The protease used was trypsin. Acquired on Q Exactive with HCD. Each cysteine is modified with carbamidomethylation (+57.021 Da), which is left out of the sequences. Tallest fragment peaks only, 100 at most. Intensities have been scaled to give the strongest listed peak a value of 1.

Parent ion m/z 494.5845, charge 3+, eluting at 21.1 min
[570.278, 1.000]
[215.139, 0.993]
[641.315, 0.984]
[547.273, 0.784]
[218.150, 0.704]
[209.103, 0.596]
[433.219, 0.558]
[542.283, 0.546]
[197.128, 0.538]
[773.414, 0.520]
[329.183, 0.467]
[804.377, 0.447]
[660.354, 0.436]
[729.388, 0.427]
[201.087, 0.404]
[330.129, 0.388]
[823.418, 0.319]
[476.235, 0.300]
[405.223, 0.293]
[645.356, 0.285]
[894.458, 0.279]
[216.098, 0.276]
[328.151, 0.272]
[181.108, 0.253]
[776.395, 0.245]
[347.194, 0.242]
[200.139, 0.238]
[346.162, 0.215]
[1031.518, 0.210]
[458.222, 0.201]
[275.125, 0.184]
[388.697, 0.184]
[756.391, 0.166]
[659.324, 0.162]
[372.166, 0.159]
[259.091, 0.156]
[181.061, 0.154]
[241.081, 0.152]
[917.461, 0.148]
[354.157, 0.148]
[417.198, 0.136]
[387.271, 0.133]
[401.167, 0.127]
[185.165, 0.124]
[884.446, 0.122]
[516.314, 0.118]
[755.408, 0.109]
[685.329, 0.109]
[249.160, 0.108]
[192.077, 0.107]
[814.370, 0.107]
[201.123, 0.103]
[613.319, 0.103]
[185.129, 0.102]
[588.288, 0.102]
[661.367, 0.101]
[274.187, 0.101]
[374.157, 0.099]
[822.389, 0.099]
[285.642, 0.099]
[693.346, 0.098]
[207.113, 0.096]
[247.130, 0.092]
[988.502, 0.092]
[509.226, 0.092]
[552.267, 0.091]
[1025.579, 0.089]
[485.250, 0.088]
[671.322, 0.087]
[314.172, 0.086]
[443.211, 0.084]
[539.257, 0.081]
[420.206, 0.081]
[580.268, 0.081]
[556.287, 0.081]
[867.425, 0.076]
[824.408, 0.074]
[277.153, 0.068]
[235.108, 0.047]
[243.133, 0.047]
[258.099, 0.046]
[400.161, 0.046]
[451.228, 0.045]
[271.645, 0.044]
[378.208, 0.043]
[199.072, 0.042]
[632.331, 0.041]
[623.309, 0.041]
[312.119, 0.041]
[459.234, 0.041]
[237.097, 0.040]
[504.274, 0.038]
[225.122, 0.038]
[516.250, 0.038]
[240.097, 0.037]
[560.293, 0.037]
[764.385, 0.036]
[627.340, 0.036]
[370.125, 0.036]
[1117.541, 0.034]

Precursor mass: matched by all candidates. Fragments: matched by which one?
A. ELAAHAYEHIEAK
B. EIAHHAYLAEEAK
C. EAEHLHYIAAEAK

Answer B: EIAHHAYLAEEAK. Matched b and y ions by option: 5 for A, 14 for B and 5 for C.

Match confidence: 99%
Annotation:
- y2, 218.15
- y3, 347.19
- y4, 476.24
- y5, 547.27
- y6, 660.35
- y7, 823.42
- y8, 894.46
- y9, 1031.52
- b2, 243.13
- b3, 314.17
- b4, 451.23
- b5, 588.29
- b6, 659.32
- b7, 822.39
- y2-H2O, 200.14
- y2-NH3, 201.12
- y3-H2O, 329.18
- y4-H2O, 458.22
- b2-H2O, 225.12
- b4-H2O, 433.22
- b5-H2O, 570.28
- b5-H2O++, 285.64
- b6-H2O, 641.32
- b7-H2O, 804.38
- b8-H2O, 917.46
- b8-H2O++, 459.23
- b9-H2O, 988.50
- b10-H2O, 1117.54
- a2, 215.14
- a5, 560.29
- internal AH-CO, 181.11
- internal IA, 185.13
- internal AE, 201.09
- internal AY-CO, 207.11
- internal AH, 209.10
- internal AY, 235.11
- internal EE-H2O, 241.08
- internal HH-CO, 247.13
- internal YL-CO, 249.16
- internal EE, 259.09
- internal HH, 275.13
- internal YL, 277.15
- internal AEE-H2O, 312.12
- internal AEE, 330.13
- internal AHH, 346.16
- internal HAY, 372.17
- internal AEEA, 401.17
- internal AHHA, 417.20
- internal LAEE, 443.21
- internal HAYL, 485.25
- internal HHAY, 509.23